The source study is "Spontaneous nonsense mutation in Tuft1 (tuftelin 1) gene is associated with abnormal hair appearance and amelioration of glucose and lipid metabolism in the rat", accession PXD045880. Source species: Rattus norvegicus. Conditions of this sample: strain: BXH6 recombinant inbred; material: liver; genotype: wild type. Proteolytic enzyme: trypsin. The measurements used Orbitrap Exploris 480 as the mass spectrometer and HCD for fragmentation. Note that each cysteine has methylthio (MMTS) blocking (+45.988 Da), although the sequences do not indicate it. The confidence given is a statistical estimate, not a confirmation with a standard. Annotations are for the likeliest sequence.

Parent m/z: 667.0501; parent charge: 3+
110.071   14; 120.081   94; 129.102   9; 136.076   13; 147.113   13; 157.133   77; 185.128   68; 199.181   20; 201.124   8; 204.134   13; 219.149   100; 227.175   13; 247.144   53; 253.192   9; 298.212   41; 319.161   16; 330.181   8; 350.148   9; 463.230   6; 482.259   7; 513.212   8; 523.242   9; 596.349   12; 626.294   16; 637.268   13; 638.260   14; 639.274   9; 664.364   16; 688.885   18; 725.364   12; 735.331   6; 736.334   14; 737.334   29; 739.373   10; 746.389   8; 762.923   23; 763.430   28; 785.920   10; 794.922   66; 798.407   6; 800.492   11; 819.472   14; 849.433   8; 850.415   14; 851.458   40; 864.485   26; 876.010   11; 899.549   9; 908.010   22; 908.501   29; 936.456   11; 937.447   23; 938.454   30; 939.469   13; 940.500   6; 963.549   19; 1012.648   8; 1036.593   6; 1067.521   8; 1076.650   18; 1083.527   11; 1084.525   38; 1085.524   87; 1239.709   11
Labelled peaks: 147.113 -> y1; 664.364 -> y6; 763.430 -> y7; 864.485 -> y8; 963.549 -> y9; 1076.650 -> y10; 1239.709 -> y11; 688.885 -> y12^2+; 746.389 -> y13^2+; 794.922 -> y14^2+; 851.458 -> y15^2+; 908.010 -> y16^2+; 185.128 -> b2; 298.212 -> b3; 1036.593 -> b9; 129.102 -> y1-H2O; 800.492 -> y8-CH4SO; 899.549 -> y9-CH4SO; 762.923 -> y14-CH4SO^2+; 785.920 -> y14-H2O^2+; 876.010 -> y16-CH4SO^2+; 157.133 -> a2; 350.148 -> int PDH; 463.230 -> int LPDH; 513.212 -> int PDHY; 626.294 -> int PDHYL; 725.364 -> int PDHYLV; 110.071 -> immonium H; 136.076 -> immonium Y
First choice: ALLLPDHYLVTVM(+15.99)LSGIK
Reliability: 0.99
Mods: oxidation on M13 | Molecular formula: C93H155N21O25S | Theoretical neutral mass: 1998.1224 Da | Mass error: +3.0 ppm | Species: Rattus norvegicus | Observed mass: 1998.128 Da | Stretches of unproven order: A1-L2, M13-I17